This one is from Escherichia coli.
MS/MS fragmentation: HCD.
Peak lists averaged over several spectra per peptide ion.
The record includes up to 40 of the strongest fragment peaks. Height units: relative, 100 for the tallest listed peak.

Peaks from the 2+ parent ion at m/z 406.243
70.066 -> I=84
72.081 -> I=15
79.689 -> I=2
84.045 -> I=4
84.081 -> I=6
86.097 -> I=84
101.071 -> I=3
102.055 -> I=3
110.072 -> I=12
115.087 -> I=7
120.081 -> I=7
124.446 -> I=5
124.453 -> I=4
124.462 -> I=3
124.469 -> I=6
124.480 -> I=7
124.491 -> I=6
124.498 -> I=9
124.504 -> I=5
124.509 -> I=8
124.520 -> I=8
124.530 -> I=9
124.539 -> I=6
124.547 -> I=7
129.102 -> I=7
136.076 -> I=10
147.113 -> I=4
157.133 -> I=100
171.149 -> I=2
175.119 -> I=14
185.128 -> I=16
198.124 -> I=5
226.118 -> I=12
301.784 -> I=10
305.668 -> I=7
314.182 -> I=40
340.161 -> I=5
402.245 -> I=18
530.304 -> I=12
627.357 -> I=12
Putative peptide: AIPQNIR, confident, 98%
PTMs: none | Explained intensity: 71% | Bond coverage: 4 of 6 | From protein: Histidine-binding periplasmic protein (hisJ, P0AEU0) | Protein positions: 23-29 | Species: Escherichia coli
Annotation: a2 = 157.13 | immonium L/I = 86.10 | immonium P = 70.07 | y5²⁺ = 314.18 | y3 = 402.25 | b2 = 185.13 | y1 = 175.12 | int(PQ) = 226.12 | y4 = 530.30 | y5 = 627.36 | y5-NH3²⁺ = 305.67 | int(PQ-CO) = 198.12 | int(PQN) = 340.16 | immonium Q-NH3 = 84.05 | immonium Q = 101.07